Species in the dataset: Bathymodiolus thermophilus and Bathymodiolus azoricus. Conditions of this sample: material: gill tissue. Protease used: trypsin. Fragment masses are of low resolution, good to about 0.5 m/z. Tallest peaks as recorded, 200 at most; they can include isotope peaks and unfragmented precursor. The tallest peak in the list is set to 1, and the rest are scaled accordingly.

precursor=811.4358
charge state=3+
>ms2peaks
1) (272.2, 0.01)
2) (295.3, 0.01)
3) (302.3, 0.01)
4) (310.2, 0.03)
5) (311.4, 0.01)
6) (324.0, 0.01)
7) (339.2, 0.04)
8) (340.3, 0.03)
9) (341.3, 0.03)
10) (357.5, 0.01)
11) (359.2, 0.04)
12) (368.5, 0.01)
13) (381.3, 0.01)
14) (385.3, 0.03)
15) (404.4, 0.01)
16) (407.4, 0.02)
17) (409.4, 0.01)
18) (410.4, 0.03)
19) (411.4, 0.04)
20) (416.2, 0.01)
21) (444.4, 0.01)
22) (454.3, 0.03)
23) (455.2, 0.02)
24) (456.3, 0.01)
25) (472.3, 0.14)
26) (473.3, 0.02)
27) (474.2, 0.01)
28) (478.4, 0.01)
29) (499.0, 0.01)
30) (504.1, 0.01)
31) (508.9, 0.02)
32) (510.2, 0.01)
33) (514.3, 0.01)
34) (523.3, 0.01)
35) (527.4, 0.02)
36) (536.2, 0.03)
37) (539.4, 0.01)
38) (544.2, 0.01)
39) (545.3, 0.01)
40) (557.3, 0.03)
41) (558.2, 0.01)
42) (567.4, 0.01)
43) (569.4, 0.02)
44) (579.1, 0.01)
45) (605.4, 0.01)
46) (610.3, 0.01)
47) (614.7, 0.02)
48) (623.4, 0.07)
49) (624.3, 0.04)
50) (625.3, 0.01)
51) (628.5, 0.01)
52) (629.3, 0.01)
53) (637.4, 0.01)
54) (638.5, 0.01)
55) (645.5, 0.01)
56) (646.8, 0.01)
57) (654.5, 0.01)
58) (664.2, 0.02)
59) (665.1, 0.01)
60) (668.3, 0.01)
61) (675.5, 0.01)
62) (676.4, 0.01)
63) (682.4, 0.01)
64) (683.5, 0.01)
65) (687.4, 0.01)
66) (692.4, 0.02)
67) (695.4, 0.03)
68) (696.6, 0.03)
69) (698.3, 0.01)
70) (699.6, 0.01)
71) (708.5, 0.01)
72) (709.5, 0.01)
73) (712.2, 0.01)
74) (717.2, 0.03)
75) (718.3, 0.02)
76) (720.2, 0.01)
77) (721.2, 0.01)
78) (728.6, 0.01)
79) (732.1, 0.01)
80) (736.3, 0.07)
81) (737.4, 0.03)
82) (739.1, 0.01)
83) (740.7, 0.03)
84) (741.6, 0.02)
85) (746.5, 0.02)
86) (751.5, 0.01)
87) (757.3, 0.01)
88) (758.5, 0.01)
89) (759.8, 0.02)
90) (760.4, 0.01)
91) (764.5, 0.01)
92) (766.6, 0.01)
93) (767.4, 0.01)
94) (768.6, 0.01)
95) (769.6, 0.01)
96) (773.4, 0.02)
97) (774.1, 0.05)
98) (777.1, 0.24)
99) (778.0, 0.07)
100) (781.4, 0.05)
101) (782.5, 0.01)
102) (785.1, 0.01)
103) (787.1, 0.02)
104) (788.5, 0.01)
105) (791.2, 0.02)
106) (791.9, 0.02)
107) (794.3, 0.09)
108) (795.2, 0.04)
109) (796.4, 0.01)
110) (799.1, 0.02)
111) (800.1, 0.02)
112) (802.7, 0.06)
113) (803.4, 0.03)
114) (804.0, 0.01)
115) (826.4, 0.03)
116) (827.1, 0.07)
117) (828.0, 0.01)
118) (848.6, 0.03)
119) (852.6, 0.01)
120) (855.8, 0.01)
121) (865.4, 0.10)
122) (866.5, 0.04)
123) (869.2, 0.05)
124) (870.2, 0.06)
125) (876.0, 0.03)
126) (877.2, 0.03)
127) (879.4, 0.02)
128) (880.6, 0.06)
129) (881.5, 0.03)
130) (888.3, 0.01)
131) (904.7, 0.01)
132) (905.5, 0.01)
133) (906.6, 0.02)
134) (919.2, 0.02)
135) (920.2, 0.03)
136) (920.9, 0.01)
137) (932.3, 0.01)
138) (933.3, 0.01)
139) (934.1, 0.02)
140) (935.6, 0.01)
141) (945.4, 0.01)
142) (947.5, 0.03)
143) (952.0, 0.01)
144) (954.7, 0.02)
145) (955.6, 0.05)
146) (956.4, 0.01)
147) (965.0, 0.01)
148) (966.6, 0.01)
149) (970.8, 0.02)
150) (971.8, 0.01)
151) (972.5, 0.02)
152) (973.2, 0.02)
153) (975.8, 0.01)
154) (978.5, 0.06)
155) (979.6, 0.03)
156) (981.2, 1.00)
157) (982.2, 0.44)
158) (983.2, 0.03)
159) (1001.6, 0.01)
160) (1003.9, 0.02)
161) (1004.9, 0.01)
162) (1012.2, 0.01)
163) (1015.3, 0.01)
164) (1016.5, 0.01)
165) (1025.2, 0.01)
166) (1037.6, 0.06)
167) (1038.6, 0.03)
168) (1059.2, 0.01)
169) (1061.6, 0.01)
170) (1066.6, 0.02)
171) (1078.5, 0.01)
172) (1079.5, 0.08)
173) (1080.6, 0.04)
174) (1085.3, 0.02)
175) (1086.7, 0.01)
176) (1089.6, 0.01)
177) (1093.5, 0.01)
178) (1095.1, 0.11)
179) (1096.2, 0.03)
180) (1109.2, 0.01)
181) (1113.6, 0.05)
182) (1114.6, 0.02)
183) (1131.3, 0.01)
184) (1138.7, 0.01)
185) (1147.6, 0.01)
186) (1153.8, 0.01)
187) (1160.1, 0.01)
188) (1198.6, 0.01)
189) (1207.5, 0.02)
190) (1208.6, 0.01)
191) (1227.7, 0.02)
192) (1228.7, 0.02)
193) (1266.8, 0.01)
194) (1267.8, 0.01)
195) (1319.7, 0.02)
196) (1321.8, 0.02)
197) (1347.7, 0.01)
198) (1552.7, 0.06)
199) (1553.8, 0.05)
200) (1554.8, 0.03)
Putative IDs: {"DKDIPLVVPEVNPHAIAGYTQR": 0.99}
Molecular formula: C109H174N30O33
Theoretical neutral mass: 2431.2860 Da
Precursor error: -0.2 ppm
Matched intensity: 35%
Backbone bonds with an ion: 9 of 21
Order not shown by the fragments: D1-K2, P9-N12, P13-I16, A17-R22
Assignments:
359.2: b3
454.3: b4-H2O
472.3: b4
473.3: b4 iso1
557.3: y10++
569.4: b5
695.4: y6
777.1: y14++
781.4: b7
782.5: b7 iso1
826.4: y15++
876.0: y16++
880.6: b8
881.5: b8 iso1
981.2: y18++
1037.6: y19++
1095.1: y20++
1113.6: y10
1114.6: y10 iso1
1552.7: y14